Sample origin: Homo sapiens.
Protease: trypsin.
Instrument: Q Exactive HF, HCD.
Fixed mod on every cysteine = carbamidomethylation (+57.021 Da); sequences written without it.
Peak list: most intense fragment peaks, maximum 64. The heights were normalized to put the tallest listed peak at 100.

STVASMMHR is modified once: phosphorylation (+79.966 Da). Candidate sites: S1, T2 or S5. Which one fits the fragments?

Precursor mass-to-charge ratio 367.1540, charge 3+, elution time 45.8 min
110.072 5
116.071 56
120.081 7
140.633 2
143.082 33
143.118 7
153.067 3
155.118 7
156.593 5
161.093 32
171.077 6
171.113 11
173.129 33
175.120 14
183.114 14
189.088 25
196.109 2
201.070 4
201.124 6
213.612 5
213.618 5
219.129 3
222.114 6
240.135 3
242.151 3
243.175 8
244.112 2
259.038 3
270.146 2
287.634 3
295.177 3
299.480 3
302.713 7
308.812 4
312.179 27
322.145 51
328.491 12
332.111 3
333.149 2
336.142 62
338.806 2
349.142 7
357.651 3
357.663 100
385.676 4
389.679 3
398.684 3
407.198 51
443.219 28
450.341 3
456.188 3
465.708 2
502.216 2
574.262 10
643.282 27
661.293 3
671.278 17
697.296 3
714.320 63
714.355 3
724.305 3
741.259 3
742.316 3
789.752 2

Ion(s) b2 at 189.088, y7^2 at 456.188 and y5 at 741.259: match for S5, no match for T2. Take b2 at 189.088, y7^2 at 456.188 and y5 at 741.259: this evidence fits S5 and not S1. Site assignment: S5 (STVAS[+79.9663]MMHR).

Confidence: almost certain, 99%
Assigned peaks: 175.120 is y1 | 312.179 is y2 | 156.593 is y2^2 | 443.219 is y3 | 222.114 is y3^2 | 574.262 is y4 | 287.634 is y4^2 | 741.259 is y5 | 456.188 is y7^2 | 189.088 is b2 | 643.282 is y5-98 | 322.145 is y5-98^2 | 714.320 is y6-98 | 357.663 is y6-98^2 | 407.198 is y7-98^2 | 171.077 is b2-18 | 270.146 is b3-18 | 161.093 is a2 | 143.118 is int VA-28 | 171.113 is int VA | 173.129 is int TV-28 | 183.114 is int TV-18 | 201.124 is int TV | 110.072 is immonium H